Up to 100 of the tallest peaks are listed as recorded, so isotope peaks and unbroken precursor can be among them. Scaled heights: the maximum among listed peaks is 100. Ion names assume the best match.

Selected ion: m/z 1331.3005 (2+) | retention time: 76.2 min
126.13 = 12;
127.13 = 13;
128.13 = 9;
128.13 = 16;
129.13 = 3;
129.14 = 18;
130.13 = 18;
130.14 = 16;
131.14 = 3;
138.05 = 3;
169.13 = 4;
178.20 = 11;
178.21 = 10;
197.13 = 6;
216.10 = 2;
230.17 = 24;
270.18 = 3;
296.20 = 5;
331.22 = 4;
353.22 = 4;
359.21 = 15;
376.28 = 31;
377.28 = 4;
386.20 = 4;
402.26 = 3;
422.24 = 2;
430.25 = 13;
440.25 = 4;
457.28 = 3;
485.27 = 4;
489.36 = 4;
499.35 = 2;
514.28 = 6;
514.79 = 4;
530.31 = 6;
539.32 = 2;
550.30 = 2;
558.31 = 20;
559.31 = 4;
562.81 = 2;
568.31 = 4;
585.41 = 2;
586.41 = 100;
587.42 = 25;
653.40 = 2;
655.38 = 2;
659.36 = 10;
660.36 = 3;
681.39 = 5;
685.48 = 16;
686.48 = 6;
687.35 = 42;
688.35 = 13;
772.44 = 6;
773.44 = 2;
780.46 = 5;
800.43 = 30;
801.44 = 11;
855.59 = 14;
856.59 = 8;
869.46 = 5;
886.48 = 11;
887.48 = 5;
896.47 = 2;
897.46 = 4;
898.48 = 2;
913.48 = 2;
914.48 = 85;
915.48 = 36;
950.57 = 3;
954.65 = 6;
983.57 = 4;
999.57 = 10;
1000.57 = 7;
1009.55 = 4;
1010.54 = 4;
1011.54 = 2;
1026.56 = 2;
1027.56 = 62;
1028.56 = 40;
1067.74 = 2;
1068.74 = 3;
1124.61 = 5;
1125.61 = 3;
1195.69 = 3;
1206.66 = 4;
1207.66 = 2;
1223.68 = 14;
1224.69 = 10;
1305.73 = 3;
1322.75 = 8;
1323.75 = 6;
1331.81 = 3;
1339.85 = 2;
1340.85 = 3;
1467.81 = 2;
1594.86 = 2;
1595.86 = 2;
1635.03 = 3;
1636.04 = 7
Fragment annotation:
mz,ion
376.28,y1 +K(tmt)
489.36,y2 +L
586.41,y3 +P
685.48,y4 +V
855.59,y6 +GL
954.65,y7 +V
1067.74,y8 +L
1339.85,y11 +GSQ
1635.03,y14 +PVV
359.21,b1 +(tmt)-E
430.25,b2 +A
558.31,b3 +Q
687.35,b4 +E
800.43,b5 +L
914.48,b6 +N
1027.56,b7 +L
1124.61,b8 +P
1223.68,b9 +V
1322.75,b10 +V
1594.86,b13 +GSQ
896.47,b6-H2O
897.46,b6-NH3
1009.55,b7-H2O
1010.54,b7-NH3
1206.66,b9-NH3
1305.73,b10-NH3
331.22,a1
402.26,a2
530.31,a3
659.36,a4
772.44,a5
886.48,a6
999.57,a7
1195.69,a9
169.13,int PV-CO
197.13,int PV
216.10,int SQ
270.18,int LVG
296.20,int PVV
353.22,int PVVG
386.20,int GSQL
440.25,int PVVGS
568.31,int PVVGSQ
230.17,cleaved tag
126.13,reporter
127.13,reporter
128.13,reporter
128.13,reporter
129.13,reporter
129.14,reporter
130.13,reporter
130.14,reporter
131.14,reporter
377.28,y1 isotope
559.31,b3 isotope
587.42,y3 isotope
660.36,a4 isotope
686.48,y4 isotope
688.35,b4 isotope
773.44,a5 isotope
801.44,b5 isotope
856.59,y6 isotope
887.48,a6 isotope
915.48,b6 isotope
1000.57,a7 isotope
1028.56,b7 isotope
1068.74,y8 isotope
1125.61,b8 isotope
1207.66,b9-NH3 isotope
1224.69,b9 isotope
1323.75,b10 isotope
1340.85,y11 isotope
1595.86,b13 isotope
Candidate sequences: {"(tmt)-EAQELNLPVVGSQLVGLVPLK(tmt)": "very high"}
Modifications: a TMT 6/10/11-plex tag on the N-terminus and a TMT 6/10/11-plex tag on K21; Matched intensity: 90%; Protein match: Formimidoyltransferase-cyclodeaminase (Ftcd, Q91XD4); Location: 256-276; Species: Mus musculus

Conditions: The sample comes from Mus musculus. Sample conditions: run type: fraction series; material: liver; genotype: Hlcs floxed; time: 24 h fasted; tmt mix: eGFP-injected control and iCre-injected Hlcs liver knockout; fraction: 11. The protease used was trypsin. Instrument and fragmentation method: Orbitrap Fusion Lumos, HCD.